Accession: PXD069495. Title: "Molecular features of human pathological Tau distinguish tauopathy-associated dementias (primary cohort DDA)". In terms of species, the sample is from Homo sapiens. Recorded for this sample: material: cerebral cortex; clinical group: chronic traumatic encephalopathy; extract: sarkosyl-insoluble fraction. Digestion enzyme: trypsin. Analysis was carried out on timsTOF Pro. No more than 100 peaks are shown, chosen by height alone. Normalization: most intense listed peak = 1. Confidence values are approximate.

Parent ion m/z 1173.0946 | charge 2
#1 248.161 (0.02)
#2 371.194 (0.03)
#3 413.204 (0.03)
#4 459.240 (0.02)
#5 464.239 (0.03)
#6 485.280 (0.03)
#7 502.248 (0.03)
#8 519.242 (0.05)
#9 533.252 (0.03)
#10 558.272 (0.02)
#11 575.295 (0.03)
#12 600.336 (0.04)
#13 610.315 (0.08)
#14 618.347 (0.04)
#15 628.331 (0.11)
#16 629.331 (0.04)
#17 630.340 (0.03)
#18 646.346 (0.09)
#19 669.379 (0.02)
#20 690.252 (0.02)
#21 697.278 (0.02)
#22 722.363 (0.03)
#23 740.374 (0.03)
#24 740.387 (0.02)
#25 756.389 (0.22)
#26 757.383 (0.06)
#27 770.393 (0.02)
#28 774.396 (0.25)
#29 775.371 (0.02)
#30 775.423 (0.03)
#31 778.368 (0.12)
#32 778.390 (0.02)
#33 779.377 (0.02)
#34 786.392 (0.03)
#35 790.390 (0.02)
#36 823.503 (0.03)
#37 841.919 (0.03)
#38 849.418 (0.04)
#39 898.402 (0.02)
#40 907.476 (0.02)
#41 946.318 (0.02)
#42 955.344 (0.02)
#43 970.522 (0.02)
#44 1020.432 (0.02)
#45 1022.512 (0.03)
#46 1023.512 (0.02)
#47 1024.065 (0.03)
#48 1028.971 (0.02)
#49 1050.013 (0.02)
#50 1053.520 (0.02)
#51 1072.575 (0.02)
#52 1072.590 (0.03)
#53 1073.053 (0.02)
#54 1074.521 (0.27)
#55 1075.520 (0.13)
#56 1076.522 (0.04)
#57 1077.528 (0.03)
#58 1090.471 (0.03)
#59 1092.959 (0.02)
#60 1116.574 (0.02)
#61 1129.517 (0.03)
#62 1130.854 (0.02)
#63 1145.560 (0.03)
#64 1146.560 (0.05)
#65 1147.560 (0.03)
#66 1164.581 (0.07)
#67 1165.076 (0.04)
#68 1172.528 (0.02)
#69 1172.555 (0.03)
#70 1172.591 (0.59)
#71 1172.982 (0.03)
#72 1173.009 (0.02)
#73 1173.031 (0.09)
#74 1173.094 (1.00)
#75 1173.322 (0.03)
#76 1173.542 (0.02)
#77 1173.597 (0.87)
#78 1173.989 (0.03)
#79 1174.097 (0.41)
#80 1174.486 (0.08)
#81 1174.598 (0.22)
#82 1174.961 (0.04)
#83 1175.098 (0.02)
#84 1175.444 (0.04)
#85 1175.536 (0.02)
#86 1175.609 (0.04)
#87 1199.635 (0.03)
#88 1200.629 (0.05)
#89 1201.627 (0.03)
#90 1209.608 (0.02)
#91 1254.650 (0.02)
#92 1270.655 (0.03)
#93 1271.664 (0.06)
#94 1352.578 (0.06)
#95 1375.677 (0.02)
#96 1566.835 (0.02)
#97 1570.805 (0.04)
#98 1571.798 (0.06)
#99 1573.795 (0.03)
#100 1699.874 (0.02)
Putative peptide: TVTSGSIQPVTQ[+0.9840]APQAGQMVDTK - favoured, 65% / TVTSGSIQPVTQAPQAGQMVDTK as its M+1 isotope - outside chance, 20% / anything else - outside chance, 15%
Species: Homo sapiens; Neutral mass: 2344.175 Da
Peak identities for the leading candidate: precursor^2 1173.094, precursor^2 13C 1173.597, precursor^2 13C2 1174.097, y10 1074.521, b8 774.396, precursor^2 13C3 1174.598, b8-H2O 756.389, y10 13C 1075.520, y7 778.368, b7-H2O 628.331, b7 646.346, precursor-NH3^2 1164.581, b13 1271.664, y15 1571.798, b12 1200.629, a7 618.347, y10 13C2 1076.522, b7-H2O 13C 629.331, precursor-NH3^2 13C 1165.076, y8 849.418, b6 533.252, y11 1145.560, b4-H2O 371.194, y10 13C3 1077.528, y15^2 786.392, b7-H2O 13C2 630.340, y5-H2O 575.295, y16-NH3^2 841.919, y20^2 1022.512, b12 13C 1201.627, b10 970.522, y13 1375.677, b13-NH3 1254.650, y2 248.161, y7 13C 779.377